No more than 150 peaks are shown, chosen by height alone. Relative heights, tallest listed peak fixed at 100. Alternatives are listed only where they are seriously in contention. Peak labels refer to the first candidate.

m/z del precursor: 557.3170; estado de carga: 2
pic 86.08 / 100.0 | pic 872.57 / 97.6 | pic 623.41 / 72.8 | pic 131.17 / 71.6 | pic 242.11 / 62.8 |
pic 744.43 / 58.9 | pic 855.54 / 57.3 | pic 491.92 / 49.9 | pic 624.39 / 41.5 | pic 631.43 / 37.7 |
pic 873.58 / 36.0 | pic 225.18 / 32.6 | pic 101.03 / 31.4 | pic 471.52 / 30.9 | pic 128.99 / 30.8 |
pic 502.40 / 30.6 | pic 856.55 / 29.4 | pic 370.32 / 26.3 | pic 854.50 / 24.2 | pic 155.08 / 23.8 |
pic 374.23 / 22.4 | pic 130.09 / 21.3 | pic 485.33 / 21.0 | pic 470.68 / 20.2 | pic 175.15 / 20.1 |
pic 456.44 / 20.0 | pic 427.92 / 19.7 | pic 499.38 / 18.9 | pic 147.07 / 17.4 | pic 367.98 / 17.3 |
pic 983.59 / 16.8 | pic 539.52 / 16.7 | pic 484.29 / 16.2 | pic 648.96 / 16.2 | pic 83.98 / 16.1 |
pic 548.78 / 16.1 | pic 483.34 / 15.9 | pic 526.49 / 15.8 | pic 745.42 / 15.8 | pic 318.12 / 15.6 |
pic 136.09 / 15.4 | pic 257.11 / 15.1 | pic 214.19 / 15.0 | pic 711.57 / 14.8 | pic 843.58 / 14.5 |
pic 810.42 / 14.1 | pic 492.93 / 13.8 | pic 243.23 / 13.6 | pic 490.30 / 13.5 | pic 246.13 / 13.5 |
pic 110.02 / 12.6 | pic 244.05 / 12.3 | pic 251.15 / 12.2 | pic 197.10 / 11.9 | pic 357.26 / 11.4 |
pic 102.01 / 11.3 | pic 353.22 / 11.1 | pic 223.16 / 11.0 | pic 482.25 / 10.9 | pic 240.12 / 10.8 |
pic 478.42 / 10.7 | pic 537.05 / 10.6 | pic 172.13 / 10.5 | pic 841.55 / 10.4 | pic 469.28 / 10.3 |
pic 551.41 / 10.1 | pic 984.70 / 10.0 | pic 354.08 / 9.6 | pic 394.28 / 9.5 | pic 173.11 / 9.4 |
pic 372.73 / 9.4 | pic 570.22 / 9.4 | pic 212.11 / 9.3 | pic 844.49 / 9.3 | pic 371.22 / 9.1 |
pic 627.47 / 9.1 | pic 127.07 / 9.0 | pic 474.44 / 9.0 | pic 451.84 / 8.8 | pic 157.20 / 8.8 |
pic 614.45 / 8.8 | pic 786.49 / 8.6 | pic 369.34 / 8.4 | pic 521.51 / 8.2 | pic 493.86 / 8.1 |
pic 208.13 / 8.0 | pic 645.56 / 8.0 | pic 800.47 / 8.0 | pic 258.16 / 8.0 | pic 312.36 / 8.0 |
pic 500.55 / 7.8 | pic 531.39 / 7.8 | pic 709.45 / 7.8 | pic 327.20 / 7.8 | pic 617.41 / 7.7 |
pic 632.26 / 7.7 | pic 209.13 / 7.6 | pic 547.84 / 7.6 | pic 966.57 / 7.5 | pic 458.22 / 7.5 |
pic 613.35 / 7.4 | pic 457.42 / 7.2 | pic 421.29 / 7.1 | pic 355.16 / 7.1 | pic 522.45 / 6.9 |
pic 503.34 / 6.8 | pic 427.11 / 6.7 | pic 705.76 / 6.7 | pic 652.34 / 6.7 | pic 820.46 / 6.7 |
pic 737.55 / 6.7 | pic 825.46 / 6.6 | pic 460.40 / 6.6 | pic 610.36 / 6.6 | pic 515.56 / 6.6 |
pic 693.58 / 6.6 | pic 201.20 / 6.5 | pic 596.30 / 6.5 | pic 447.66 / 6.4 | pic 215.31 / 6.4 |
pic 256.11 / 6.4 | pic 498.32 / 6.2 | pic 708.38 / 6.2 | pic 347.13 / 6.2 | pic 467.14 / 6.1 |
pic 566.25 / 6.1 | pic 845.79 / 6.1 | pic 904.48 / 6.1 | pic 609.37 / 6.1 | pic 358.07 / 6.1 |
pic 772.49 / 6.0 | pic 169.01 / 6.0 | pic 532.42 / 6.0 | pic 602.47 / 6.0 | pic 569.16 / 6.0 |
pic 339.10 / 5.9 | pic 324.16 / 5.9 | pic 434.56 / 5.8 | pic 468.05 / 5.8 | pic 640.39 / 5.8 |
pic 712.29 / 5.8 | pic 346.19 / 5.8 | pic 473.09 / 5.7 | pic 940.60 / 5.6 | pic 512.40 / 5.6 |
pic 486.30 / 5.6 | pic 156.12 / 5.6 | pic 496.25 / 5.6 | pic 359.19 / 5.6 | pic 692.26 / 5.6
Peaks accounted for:
ion	m/z
y(1)+ +K	147.07
y(2)+ +V	246.13
y(3)+ +Q	374.23
y(4)+ +Q	502.40
y(5)+ +E	631.43
y(6)+ +L	744.43
y(7)+ +Q	872.57
b(2)+ +LQ	242.11
b(3)+ +Q	370.32
b(4)+ +L	483.34
y(3)-NH3+	357.26
y(4)-NH3+	485.33
y(7)-NH3+	855.54
y(8)-NH3+	983.59
b(2)-NH3+	225.18
b(3)-NH3+	353.22
a(2)+	214.19
b(3)+ 13C	371.22
y(4)-NH3+ 13C	486.30
y(4)+ 13C	503.34
y(5)+ 13C	632.26
y(6)+ 13C	745.42
y(7)-NH3+ 13C	856.55
y(7)+ 13C	873.58
y(8)-NH3+ 13C	984.70
Best match: LQQLEQQVK
ID confidence: very strong, 99%
PTMs: none; Precursor error: +0.4 ppm; Cleavages seen: 7 of 8; Protein match: Nucleoporin FG repeat region protein (TGME49_306560, A0A125YIF1); Position in protein: 338-346; Protein's organism: Toxoplasma gondii; Precursor neutral mass: 1112.619 Da; Stretches of unproven order: L1-Q2

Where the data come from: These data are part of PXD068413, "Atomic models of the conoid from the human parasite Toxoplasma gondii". The sample under study is from Toxoplasma gondii. Digestion: trypsin. MS/MS acquired on Orbitrap Eclipse. Low-resolution MS/MS; allow 0.5 m/z on fragment masses.